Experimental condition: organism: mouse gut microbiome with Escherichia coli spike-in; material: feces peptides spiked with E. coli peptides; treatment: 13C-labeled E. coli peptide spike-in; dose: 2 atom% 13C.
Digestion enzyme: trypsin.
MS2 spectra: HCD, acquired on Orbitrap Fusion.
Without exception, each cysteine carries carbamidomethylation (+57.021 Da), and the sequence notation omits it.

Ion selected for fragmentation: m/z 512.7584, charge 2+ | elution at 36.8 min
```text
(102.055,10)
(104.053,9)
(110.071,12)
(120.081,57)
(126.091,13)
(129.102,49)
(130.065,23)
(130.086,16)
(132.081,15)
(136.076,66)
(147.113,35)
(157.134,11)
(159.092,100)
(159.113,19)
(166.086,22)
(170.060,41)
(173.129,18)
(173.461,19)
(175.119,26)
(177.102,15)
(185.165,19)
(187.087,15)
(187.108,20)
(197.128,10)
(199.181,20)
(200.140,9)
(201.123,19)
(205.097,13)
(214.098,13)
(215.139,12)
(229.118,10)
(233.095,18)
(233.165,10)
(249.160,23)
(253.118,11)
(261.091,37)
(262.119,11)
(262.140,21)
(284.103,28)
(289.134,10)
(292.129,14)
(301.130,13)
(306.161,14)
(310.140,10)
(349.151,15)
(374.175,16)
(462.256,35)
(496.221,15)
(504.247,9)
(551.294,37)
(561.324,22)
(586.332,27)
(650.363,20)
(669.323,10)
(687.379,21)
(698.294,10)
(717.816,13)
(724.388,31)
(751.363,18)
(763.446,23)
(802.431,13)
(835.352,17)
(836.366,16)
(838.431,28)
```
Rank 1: WNYVSLDK (confidence 99%)
Modifications: none
Chemical formula: C48H69N11O14
Mass error: -0.3 ppm
Matched intensity: 34%
Backbone bonds with an ion: 6 of 7
Precursor neutral mass: 1023.502 Da
Order taken from the database: S5-L6
Peak identities:
y1-H2O 129.10
y1-NH3 130.09
imm(Y) 136.08
y1 147.11
imm(W) 159.09
y2 262.14
b2-NH3 284.10
b2 301.13
y4 462.26
precursor-NH3 2+ 504.25
y5 561.32
y6 724.39
y7 838.43